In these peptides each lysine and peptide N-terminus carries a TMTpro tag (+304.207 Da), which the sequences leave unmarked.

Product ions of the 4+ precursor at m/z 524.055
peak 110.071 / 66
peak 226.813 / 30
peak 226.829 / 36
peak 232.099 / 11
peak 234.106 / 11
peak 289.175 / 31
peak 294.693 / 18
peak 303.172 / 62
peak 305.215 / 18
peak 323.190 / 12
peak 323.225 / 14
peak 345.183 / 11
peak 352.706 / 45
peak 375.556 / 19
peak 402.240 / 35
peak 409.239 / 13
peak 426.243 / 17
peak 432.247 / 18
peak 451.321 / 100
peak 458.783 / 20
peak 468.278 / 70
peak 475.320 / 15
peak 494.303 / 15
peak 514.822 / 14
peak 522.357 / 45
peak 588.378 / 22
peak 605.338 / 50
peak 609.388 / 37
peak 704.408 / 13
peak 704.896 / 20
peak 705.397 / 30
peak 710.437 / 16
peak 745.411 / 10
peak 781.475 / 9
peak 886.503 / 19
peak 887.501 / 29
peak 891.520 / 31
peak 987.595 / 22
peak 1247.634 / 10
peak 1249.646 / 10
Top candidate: YHVVLAHTSATSAK (prob. 99%)
PTMs: only the fixed ones
Elemental formula: C82[13C]14H155N21[15N]4O26
Monoisotopic mass: 2092.1926 Da
Observed mass: 2092.191 Da
Order not fixed by the main ion series: none
Labelled peaks:
* 451.32 = y1+
* 522.36 = y2+
* 609.39 = y3+
* 710.44 = y4+
* 781.48 = y5+
* 468.28 = b1+
* 605.34 = b2+
* 303.17 = b2++
* 704.41 = b3+
* 352.71 = b3++
* 402.24 = b4++
* 458.78 = b5++
* 987.60 = b6+
* 494.30 = b6++
* 375.56 = b7+++
* 409.24 = b8+++
* 426.24 = y6-NH3++
* 110.07 = H immonium
* 305.22 = intact tag

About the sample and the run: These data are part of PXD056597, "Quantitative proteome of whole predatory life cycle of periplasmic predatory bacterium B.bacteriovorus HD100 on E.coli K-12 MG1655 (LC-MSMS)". The biological material was derived from Bdellovibrio bacteriovorus HD100. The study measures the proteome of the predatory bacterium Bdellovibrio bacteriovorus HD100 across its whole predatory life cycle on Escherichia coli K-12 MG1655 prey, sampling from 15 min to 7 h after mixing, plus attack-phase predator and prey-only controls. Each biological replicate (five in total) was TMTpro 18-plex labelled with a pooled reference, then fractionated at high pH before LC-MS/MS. Sample details: strain: HD100 and K-12 MG1655; material: cell pellet; genotype: wild type; medium: Ca/HEPES buffer. Digested with trypsin. MS/MS acquired on Orbitrap Fusion Lumos.